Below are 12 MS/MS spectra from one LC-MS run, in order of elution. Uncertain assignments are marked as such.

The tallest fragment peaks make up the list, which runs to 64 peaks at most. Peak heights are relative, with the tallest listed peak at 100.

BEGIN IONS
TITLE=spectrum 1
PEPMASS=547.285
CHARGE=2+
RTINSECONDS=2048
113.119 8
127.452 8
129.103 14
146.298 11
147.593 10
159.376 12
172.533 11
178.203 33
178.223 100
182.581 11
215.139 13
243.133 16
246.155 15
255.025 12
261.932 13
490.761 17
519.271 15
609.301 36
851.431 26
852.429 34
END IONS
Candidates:
1. LEK(gg)AYEAR | 0.90
Explained intensity: 25%
Cleavages seen: 3 of 7
Protein match: ATP-dependent DNA helicase Q1 (RECQL, P46063)
Peak labels:
246.155  y2 +AR
609.301  y5 +AYE
851.431  y6 +K(gg)
243.133  b2 +LE
215.139  a2

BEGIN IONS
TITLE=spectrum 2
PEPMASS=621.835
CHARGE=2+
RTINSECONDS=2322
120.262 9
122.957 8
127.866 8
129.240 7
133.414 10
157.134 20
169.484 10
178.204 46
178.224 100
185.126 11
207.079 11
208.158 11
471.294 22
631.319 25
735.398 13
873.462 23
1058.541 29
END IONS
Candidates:
1. ALGQK(gg)C(cam)PNLK | 0.90
Explained intensity: 35%
Cleavages seen: 4 of 9
Protein match: F-box/LRR-repeat protein 12 (FBXL12, Q9NXK8)
Peak labels:
471.294  y4
631.319  y5 +C(cam)
873.462  y6 +K(gg)
1058.541  y8 +GQ
185.126  b2 +AL
157.134  a2

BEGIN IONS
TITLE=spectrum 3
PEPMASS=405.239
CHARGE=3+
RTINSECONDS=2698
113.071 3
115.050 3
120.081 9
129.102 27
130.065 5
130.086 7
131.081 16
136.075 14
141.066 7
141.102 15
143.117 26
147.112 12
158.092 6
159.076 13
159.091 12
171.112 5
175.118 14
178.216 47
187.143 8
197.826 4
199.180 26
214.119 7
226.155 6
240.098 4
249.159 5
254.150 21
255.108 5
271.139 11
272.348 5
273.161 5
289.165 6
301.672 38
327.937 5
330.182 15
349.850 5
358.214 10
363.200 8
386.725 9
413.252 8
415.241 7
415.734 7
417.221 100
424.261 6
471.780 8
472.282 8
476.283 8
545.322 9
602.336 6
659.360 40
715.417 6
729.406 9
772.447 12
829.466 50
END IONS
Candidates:
1. GTIIGIK(gg)GANR | 0.99
Explained intensity: 52%
Cleavages seen: 8 of 10
Protein match: 5'-3' exoribonuclease 1 (XRN1, Q8IZH2)
Peak labels:
175.118  y1 +R
289.165  y2 +N
417.221  y4 +GA
659.360  y5 +K(gg)
330.182  y5++
772.447  y6 +I
386.725  y6++
829.466  y7 +G
415.241  y7++
471.780  y8++ +I
159.076  b2 +GT
158.092  y1-NH3
141.066  b2-H2O
254.150  b3-H2O
424.261  b5-H2O
131.081  a2
143.117  internal IG-CO
171.112  internal IG
413.252  internal GIK(gg)
472.282  y8++ 13C

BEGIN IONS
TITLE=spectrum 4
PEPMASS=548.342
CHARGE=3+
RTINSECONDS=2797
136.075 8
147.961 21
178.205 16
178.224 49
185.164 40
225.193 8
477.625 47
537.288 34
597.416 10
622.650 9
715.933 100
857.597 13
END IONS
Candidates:
1. IVPK(gg)SLLLKPHQR | 0.45
2. IVPKSLLLK(gg)PHQR | 0.15
Peak labels for the leading candidate:
537.288  y4
715.933  y11++
477.625  y11+++
185.164  a2

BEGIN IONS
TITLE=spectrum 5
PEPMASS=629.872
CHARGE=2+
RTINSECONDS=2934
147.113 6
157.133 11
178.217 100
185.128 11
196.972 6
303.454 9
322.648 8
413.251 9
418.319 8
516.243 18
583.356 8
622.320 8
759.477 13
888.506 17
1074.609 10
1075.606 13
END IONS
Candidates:
1. ALSVESK(gg)AVIK | 0.90
Explained intensity: 36%
Cleavages seen: 4 of 10
Protein match: Integrator complex subunit 7 (INTS7, Q9NVH2)
Peak labels:
147.113  y1 +K
759.477  y6
888.506  y7 +E
1074.609  y9 +SV
185.128  b2 +AL
157.133  a2
413.251  internal K(gg)AV
1075.606  y9 13C

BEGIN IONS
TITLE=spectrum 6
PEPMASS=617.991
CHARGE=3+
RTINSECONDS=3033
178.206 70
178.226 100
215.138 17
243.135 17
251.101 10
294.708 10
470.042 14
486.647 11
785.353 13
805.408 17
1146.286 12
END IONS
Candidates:
1. EIIEVLQK(gg)GDGNAHSK | 0.60
Peak labels:
785.353  y8
805.408  y14++
243.135  b2 +EI
215.138  a2

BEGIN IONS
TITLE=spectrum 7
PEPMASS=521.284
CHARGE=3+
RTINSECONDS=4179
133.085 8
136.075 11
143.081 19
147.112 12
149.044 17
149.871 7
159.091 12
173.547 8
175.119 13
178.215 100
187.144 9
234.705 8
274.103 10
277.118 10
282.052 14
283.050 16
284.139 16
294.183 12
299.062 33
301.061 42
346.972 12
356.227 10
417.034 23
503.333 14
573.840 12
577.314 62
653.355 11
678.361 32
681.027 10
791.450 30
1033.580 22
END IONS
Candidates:
1. AASGEIK(gg)ITPWFK | 0.99
Explained intensity: 36%
Cleavages seen: 8 of 12
Protein match: Isopentenyl-diphosphate Delta-isomerase 1 (IDI1, Q13907)
Peak labels:
147.112  y1 +K
294.183  y2 +F
577.314  y4 +PW
678.361  y5 +T
791.450  y6 +I
1033.580  y7 +K(gg)
573.840  y8++ +I
143.081  b2 +AA
274.103  internal SGE
159.091  imm(W)

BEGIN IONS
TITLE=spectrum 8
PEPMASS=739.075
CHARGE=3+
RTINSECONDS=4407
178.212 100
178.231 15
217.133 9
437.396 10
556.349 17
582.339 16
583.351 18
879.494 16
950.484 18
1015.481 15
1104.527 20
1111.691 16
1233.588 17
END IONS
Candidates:
1. KEAVTFDQANPTQILGK(gg)LK | 0.50
2. KEAVTFDQANPTQILGKLK(gg) | 0.05
Peak labels for the leading candidate:
1111.691  y9
556.349  y9++
1104.527  b10

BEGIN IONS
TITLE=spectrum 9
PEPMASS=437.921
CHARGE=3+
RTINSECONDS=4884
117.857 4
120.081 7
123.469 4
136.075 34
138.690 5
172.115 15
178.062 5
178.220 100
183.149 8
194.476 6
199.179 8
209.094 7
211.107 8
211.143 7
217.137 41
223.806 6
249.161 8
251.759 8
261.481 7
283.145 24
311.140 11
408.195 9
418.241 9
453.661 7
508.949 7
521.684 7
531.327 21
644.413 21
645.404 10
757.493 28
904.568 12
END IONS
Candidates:
1. MIYFLLLDRK | 0.99
Explained intensity: 48%
Cleavages seen: 5 of 9
Protein match: Serine/threonine-protein kinase BRSK2 (BRSK2, Q8IWQ3)
Peak labels:
418.241  y3 +DRK
531.327  y4 +L
644.413  y5 +L
757.493  y6 +L
904.568  y7 +F
408.195  b3 +MIY
217.137  a2
283.145  internal YF-CO
311.140  internal YF
120.081  imm(F)
136.075  imm(Y)

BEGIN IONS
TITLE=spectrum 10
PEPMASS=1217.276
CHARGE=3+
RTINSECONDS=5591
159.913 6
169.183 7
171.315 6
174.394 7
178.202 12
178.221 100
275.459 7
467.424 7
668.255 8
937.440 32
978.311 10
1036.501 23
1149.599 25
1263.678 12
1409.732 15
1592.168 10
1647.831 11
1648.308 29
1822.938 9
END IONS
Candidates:
1. LNQPPEDGISSVK(gg)FSPNTSQFLLVSSWDTSVR | 0.60
Peak labels:
937.440  y8
1036.501  y9 +V
1149.599  y10 +L
1409.732  y12 +FL
1647.831  y29++

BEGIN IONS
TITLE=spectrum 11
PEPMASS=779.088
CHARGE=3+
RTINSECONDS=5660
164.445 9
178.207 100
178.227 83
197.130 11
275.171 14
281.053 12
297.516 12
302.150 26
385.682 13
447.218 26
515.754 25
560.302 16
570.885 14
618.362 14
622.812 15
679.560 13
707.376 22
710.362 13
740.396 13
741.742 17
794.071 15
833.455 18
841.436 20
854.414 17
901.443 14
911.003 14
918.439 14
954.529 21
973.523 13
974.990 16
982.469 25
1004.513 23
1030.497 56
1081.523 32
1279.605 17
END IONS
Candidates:
1. ATFLK(gg)LAGPQLVQM(ox)FIGDGAK | 0.90
Explained intensity: 26%
Cleavages seen: 9 of 20
Protein match: 26S proteasome regulatory subunit 6A (PSMC3, P17980)
Peak labels:
275.171  y3 +GAK
447.218  y5 +GD
560.302  y6 +I
707.376  y7 +F
854.414  y8 +M(ox)
982.469  y9 +Q
1081.523  y10 +V
710.362  y13++ +PQL
973.523  b17++
302.150  b3-H2O

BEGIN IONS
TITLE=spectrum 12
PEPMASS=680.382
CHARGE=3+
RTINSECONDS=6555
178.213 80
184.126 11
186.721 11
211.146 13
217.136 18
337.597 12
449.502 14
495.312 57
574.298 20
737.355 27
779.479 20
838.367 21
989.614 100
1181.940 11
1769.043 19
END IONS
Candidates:
1. MLM(ox)MMALLVPLVYTIKR | 0.20
2. MLMM(ox)MALLVPLVYTIKR | 0.15
3. M(ox)LMMMALLVPLVYTIKR | 0.15
4. MLMMM(ox)ALLVPLVYTIKR | 0.10
Peak labels for the leading candidate:
779.479  y6
989.614  y8 +PL
495.312  y8++
838.367  b7
217.136  a2
211.146  internal PL

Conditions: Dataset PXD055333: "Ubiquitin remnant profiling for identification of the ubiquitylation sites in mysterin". The sample was taken from Homo sapiens. Protein cleavage by trypsin. Peptides were fragmented with HCD and the spectra were recorded on Orbitrap Fusion Lumos.